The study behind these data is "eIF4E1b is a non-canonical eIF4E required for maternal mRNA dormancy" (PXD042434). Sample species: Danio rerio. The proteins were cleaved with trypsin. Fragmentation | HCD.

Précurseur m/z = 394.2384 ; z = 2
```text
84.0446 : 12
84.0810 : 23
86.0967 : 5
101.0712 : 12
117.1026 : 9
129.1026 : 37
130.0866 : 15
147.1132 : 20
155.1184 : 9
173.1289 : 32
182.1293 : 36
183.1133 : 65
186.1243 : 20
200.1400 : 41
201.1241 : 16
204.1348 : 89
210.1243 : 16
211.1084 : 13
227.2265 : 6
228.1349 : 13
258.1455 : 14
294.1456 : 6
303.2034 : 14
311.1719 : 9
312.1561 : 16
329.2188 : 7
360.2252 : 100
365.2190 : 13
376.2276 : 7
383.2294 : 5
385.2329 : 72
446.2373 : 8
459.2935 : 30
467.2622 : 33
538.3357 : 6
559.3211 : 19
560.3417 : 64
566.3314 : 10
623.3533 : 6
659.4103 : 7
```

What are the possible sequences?
* QVTVGVGK (confidence 99%)

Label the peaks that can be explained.
147.1132 y1 +K, 204.1348 y2 +G, 303.2034 y3 +V, 360.2252 y4 +G, 459.2935 y5 +V, 560.3417 y6 +T, 659.4103 y7 +V, 228.1349 b2 +QV, 129.1026 y1-H2O, 130.0866 y1-NH3, 186.1243 y2-H2O, 210.1243 b2-H2O, 211.1084 b2-NH3, 311.1719 b3-H2O, 312.1561 b3-NH3, 467.2622 b5-H2O, 566.3314 b6-H2O, 623.3533 b7-H2O, 101.0712 a1, 200.1400 a2, 385.2329 prec-H2O²⁺, 173.1289 internal VT-CO, 183.1133 internal VT-H2O, 201.1241 internal VT, 258.1455 internal TVG, 84.0446 imm Q-NH3, 84.0810 imm K-NH3

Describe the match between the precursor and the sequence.
We calculate m/z 394.2373, so the error is +2.9 ppm.

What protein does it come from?
Dihydropteridine reductase (qdprb.2, A0A2R8PY37), residues 78 to 85.